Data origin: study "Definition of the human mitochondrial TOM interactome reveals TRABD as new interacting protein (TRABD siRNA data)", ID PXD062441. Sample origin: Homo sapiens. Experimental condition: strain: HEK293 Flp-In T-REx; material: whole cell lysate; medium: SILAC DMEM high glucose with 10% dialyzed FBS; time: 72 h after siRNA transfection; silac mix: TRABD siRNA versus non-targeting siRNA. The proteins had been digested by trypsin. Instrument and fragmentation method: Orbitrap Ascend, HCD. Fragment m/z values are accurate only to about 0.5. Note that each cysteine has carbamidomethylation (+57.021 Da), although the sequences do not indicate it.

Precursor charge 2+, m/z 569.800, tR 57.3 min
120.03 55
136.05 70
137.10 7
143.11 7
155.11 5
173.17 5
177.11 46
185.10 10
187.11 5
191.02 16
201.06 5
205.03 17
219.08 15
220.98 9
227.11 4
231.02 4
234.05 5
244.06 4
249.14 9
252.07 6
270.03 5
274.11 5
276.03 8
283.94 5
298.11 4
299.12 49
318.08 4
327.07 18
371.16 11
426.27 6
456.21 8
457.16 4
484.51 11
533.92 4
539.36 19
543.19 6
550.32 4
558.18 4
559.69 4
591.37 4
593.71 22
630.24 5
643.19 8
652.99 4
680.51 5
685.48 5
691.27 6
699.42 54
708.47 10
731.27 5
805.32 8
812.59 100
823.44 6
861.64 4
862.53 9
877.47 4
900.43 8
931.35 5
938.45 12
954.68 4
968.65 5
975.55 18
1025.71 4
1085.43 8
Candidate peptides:
1. YYLCLQLR[Label:13C(6)15N(4)], near certain, 99%
PTMs: a heavy SILAC label on R8
Chemical formula: C46[13C]6H81N9[15N]4O13S
Theoretical neutral mass: 1137.5880 Da
Backbone bonds with an ion: 7 of 7
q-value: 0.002
Ion assignments: 185.10 [y1] | 298.11 [y2] | 299.12 [a2] | 327.07 [b2] | 426.27 [y3] | 539.36 [y4] | 699.42 [y5] | 812.59 [y6] | 823.44 [b6-H2O] | 975.55 [y7]